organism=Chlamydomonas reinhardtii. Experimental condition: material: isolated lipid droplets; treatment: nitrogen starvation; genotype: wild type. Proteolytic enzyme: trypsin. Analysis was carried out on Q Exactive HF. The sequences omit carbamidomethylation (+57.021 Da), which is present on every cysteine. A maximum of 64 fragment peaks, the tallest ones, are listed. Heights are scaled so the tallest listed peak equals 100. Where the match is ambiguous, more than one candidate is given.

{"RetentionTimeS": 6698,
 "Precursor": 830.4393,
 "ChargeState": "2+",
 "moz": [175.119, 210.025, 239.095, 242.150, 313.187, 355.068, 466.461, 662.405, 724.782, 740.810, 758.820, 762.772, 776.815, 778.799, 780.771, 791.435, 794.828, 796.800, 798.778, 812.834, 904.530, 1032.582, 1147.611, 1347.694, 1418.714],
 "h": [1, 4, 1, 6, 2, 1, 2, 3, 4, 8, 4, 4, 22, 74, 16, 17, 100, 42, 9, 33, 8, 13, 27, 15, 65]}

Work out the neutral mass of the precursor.
Applying (m/z − 1.00728) × 2 yields 1658.864 Da.

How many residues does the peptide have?
Residue count: 15.

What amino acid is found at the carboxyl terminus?
R = arginine.

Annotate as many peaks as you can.
mz,ion
175.119,y1 +R
662.405,y6
791.435,y7 +E
904.530,y8 +L
1032.582,y9 +Q
1147.611,y10 +D
1347.694,y12 +AE
1418.714,y13 +A
242.150,b2 +LQ
313.187,b3 +A

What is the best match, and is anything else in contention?
LQAAEDQLEAAFVVR
Confidence: 0.99

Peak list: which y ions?
y1, y6, y7, y8, y9, y10, y12 and y13.